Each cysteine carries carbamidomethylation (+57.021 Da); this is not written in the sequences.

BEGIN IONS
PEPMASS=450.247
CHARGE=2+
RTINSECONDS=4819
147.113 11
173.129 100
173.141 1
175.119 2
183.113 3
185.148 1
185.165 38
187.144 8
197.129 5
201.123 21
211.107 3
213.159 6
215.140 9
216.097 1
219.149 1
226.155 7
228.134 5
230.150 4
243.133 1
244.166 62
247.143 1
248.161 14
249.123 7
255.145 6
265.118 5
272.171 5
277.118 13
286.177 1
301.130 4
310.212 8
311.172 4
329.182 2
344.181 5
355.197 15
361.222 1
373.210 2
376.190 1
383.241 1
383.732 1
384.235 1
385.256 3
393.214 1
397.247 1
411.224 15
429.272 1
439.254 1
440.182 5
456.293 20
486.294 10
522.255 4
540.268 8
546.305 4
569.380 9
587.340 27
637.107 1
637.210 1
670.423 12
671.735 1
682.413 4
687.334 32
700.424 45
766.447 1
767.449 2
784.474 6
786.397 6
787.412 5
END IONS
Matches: {"LVFEYTK": "secure"}
Calculated mass: 898.4800 Da
Share of listed intensity explained: 23%
Protein: Ribosome maturation factor RimP (rimP, Q6MMS8)
Location: 164-170
Protein's organism: Bdellovibrio bacteriovorus
Measured neutral mass: 898.479 Da
Annotated peaks:
185.17  a2
687.33  y5
411.22  y3
248.16  y2
147.11  y1
540.27  y4
213.16  b2
786.40  y6
440.18  int FEY
522.26  y4-H2O
230.15  y2-H2O
393.21  y3-H2O
Further peaks fit a co-eluting peptide: LNTLALPR [z=2] - y1 175.12, b2 228.13, y2 272.17, b3 329.18, y3 385.26, y4 456.29, y5 569.38, y6 670.42

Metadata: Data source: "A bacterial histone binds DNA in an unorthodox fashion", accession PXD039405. Sample details: organism: Bdellovibrio bacteriovorus; material: cells; extract: whole cell extract; method: Q Exactive, HCD, 120 min gradient. Peptides were generated by digestion with trypsin. The fragmentation method was HCD.